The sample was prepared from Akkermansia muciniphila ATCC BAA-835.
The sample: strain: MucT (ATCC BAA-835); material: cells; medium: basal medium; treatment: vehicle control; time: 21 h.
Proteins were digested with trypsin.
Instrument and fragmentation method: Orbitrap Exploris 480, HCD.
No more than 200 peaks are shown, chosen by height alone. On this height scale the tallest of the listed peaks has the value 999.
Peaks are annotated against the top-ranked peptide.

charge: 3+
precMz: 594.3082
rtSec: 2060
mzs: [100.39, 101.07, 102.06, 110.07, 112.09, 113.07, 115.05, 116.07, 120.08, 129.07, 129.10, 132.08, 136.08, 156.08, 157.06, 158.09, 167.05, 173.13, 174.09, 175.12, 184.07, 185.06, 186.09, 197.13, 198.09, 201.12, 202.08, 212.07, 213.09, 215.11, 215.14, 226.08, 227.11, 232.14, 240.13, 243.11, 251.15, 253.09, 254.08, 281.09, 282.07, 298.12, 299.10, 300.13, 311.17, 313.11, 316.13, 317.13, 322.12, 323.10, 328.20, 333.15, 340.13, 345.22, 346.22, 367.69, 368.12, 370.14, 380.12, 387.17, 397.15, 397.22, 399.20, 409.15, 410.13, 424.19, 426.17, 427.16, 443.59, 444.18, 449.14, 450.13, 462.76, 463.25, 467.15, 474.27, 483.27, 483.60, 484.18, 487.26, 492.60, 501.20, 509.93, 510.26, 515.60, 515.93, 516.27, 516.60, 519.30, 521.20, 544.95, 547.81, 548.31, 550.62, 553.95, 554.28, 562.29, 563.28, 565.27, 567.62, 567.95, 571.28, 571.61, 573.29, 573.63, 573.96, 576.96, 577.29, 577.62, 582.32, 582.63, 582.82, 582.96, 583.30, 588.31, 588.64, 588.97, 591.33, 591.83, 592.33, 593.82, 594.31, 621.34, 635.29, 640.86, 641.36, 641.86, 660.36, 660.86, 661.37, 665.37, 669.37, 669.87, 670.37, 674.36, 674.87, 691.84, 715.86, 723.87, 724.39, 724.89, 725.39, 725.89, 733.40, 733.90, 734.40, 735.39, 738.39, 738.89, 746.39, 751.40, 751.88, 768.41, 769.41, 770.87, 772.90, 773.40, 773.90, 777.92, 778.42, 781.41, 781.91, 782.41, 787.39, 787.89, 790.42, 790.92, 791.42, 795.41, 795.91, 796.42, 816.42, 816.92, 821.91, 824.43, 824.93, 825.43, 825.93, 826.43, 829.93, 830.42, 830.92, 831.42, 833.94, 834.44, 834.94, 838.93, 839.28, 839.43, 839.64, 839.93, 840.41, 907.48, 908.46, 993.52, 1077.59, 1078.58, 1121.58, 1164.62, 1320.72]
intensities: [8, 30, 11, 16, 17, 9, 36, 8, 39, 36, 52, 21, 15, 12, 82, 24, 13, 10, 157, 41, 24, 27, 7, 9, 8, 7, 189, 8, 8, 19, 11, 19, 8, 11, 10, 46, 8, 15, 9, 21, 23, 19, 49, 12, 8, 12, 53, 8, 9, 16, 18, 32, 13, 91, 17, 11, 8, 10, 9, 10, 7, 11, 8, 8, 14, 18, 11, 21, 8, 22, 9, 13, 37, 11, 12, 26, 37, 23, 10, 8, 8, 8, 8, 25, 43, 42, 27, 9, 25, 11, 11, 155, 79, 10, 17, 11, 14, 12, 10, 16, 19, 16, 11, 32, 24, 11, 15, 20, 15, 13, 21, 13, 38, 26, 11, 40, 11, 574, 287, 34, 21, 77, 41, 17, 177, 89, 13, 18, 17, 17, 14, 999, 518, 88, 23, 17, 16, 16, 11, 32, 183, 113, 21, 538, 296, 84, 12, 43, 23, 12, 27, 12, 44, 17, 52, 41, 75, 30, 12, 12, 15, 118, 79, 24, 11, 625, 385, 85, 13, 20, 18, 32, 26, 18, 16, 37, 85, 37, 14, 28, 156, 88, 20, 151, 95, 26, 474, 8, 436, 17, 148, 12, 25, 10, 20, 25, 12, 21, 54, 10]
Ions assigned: 101.07 immonium Q, 102.06 immonium E, 112.09 immonium R-NH3, 120.08 immonium F, 158.09 y(1)-NH3, 174.09 a(2), 175.12 y(1), 184.07 b(2)-H2O, 185.06 b(2)-NH3, 186.09 internal-QG, 202.08 b(2), 215.11 y(2)-NH3, 232.14 y(2), 243.11 internal-NQ, 298.12 b(3)-H2O, 299.10 b(3)-NH3, 300.13 internal-NQG, 311.17 y(5) 2+, 316.13 b(3), 317.13 b(3) isotope, 328.20 y(3)-NH3, 345.22 y(3), 346.22 y(3) isotope, 399.20 internal-NQGV, 424.19 internal-FFE, 426.17 b(4)-H2O, 427.16 b(4)-NH3, 444.18 b(4), 462.76 y(7) 2+, 463.25 y(7) 2+ isotope, 474.27 y(4), 484.18 b(5)-NH3, 501.20 b(5), 519.30 y(8) 2+, 547.81 y(9) 2+, 548.31 y(9) 2+ isotope, 582.32 y(10)-H2O 2+, 582.82 y(10)-H2O 2+ isotope, 588.31 prec-H2O 3+, 588.64 prec-NH3 3+, 588.97 prec-NH3 3+ isotope, 591.33 y(10) 2+, 591.83 y(10) 2+ isotope, 592.33 y(10) 2+ 2nd isotope, 621.34 y(5), 640.86 y(11) 2+, 641.36 y(11) 2+ isotope, 641.86 y(11) 2+ 2nd isotope, 660.36 y(12)-H2O 2+, 669.37 y(12) 2+, 669.87 y(12) 2+ isotope, 670.37 y(12) 2+ 2nd isotope, 724.39 y(13)-H2O 2+, 724.89 y(13)-NH3 2+, 725.39 y(13)-NH3 2+ isotope, 725.89 y(13)-NH3 2+ 2nd isotope, 733.40 y(13) 2+, 733.90 y(13) 2+ isotope, 734.40 y(13) 2+ 2nd isotope, 768.41 y(6), 769.41 y(6) isotope, 781.41 y(14)-H2O 2+, 781.91 y(14)-NH3 2+, 782.41 y(14)-NH3 2+ isotope, 790.42 y(14) 2+, 790.92 y(14) 2+ isotope, 791.42 y(14) 2+ 2nd isotope, 824.93 y(15)-H2O 2+, 825.43 y(15)-NH3 2+, 825.93 y(15)-NH3 2+ isotope, 826.43 y(15)-NH3 2+ 2nd isotope, 833.94 y(15) 2+, 834.44 y(15) 2+ isotope, 834.94 y(15) 2+ 2nd isotope, 907.48 y(7)-NH3, 1077.59 y(9)-NH3, 1078.58 y(9)-NH3 isotope, 1164.62 y(10)-NH3, 1320.72 y(12)-NH3
Shortlist:
1) NSNQGVSGLRFFELGR (99%)
Modifications: none
Formula: C77H121N25O24
Bonds covered: 15 of 15
Protein: Phenylalanine--tRNA ligase beta subunit (pheT, B2UP38)
Protein's organism: Akkermansia muciniphila
Order not fixed by the main ion series: none